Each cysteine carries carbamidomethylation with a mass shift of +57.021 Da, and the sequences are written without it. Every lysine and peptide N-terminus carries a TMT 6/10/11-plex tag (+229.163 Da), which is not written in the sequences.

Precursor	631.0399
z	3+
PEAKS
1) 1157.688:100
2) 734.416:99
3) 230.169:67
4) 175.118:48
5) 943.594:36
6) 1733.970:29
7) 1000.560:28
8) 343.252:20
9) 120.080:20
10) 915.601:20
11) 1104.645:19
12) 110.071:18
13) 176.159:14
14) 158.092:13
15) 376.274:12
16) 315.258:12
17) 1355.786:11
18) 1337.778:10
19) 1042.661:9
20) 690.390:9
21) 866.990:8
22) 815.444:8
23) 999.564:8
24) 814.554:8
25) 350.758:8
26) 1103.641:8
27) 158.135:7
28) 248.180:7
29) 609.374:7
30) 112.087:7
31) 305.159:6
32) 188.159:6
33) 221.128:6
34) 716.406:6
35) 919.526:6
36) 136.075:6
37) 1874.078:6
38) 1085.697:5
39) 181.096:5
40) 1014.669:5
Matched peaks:
1157.688 → b6+
734.416 → y6+
230.169 → intact tag
175.118 → y1+
943.594 → b4+
343.252 → b1+
120.080 → imm(F)
915.601 → a4+
158.092 → y1-NH3+
315.258 → a1+
1355.786 → b8+
1337.778 → b8-H2O+
1042.661 → b5+
814.554 → b3+
350.758 → b2++
112.087 → imm(R-NH3)
305.159 → y2-NH3+
716.406 → y6-H2O+
1014.669 → a5+
Possible identities:
- IKNEVDPTLTFR, probability 99%
Elemental formula: C80[13C]8H145N19[15N]2O24 | Theoretical neutral mass: 1890.0980 Da | Precursor error: -0.1 ppm | Cleavages seen: 8 of 11 | Measured neutral mass: 1890.098 Da | Stretches of unproven order: P7-T8, L9-F11

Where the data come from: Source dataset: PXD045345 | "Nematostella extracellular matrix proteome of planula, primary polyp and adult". Derived from Nematostella vectensis. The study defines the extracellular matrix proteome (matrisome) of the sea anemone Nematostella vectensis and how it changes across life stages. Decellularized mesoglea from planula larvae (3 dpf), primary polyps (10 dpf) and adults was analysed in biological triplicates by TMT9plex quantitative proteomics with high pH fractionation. Sample conditions: material: decellularized mesoglea (extracellular matrix). Proteins were proteolysed with trypsin. The mass spectrometer was Q Exactive.